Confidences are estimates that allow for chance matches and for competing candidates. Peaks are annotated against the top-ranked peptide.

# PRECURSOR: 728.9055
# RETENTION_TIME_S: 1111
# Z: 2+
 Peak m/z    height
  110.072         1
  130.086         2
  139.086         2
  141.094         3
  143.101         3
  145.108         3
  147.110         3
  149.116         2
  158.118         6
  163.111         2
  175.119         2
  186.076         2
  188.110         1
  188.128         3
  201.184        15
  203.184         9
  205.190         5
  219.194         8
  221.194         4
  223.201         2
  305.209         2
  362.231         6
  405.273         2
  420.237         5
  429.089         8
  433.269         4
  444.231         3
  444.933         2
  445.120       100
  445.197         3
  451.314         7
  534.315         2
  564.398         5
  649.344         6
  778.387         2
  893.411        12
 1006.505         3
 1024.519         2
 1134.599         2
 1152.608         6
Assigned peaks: tag ion = 305.209; b1 = 362.231; a2 = 405.273; b2 = 433.269; y1 = 451.314; b3 = 534.315; y2 = 564.398; b4 = 649.344; b5 = 778.387; b6 = 893.411; b7 = 1006.505
Match: (+304.21)-GATDEDIK(+304.21), probability 99%
Elemental formula: C48[13C]14H105N15[15N]2O22
Calculated mass: 1455.8030 Da
Mass error: -4.5 ppm
Bonds covered: 7 of 7
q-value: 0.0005
Protein match: DnaJ (Hsp40) homolog, subfamily B, member 4 (Dnajb4, A0A9K3Y755)
Protein positions: 14-21
Precursor neutral mass: 1455.796 Da

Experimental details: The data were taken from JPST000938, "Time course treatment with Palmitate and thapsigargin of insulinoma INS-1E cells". The biological source of the sample is Rattus rattus. The protein sample was treated with trypsin for digestion. The peptide ions were fragmented by HCD; the mass spectrometer was LTQ Orbitrap Velos.